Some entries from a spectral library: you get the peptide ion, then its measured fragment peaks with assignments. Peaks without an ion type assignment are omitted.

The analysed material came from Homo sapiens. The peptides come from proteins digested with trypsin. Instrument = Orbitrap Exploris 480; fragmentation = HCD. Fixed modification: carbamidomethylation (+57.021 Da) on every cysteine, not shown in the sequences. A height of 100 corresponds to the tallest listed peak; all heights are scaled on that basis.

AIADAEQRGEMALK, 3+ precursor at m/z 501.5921
mz:659.83; rel:100.0; id:y12^2
mz:157.13; rel:97.6; id:a2
mz:185.13; rel:24.5; id:b2
mz:147.11; rel:21.5; id:y1
mz:566.79; rel:20.0; id:y10^2
mz:129.10; rel:18.8; id:y1-H2O
mz:624.31; rel:17.6; id:y11^2
mz:130.09; rel:16.3; id:y1-NH3
mz:1172.55; rel:13.2; id:b11
mz:260.20; rel:10.5; id:y2
mz:258.11; rel:8.5; id:EQ internal
mz:187.07; rel:4.7; id:AD internal
mz:466.76; rel:4.2; id:y8^2
mz:331.24; rel:3.4; id:y3
mz:240.10; rel:3.3; id:EQ-H2O internal
mz:462.28; rel:3.1; id:y4
mz:159.08; rel:2.9; id:AD-CO internal
mz:648.35; rel:2.7; id:y6
How sure: 99%